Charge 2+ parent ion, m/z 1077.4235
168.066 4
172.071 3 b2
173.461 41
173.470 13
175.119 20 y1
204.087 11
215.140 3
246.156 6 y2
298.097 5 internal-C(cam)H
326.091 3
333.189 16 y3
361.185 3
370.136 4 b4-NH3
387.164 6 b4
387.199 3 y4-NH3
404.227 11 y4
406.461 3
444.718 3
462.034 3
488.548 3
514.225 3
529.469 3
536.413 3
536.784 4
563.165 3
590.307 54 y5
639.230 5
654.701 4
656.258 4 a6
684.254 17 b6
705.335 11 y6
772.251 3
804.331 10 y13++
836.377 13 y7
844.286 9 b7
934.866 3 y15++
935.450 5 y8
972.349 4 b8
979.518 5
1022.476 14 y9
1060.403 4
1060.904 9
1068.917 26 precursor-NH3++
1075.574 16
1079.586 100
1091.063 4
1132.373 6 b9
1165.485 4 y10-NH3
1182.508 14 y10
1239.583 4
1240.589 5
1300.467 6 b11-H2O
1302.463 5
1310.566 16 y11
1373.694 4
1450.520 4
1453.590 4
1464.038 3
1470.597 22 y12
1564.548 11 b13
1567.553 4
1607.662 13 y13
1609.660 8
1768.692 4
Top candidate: NGNTC(cam)HC(cam)QC(cam)SVMDWASAR
How sure: 0.99
Modifications: carbamidomethylation on C5, carbamidomethylation on C7 and carbamidomethylation on C9
Molecular formula: C83H128N30O30S4
Theoretical neutral mass: 2152.8295 Da
Precursor error: +1.3 ppm
Matched intensity: 53%
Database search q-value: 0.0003
Precursor neutral mass: 2152.832 Da
Order taken from the database: N1-G2

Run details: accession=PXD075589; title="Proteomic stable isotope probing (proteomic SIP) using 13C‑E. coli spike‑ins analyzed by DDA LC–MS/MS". Sample details: organism: mouse gut microbiome with Escherichia coli spike-in; material: feces peptides spiked with E. coli peptides; treatment: 13C-labeled E. coli peptide spike-in; dose: 2 atom% 13C. enzyme=trypsin. Spectra from Orbitrap Fusion, fragmentation method HCD.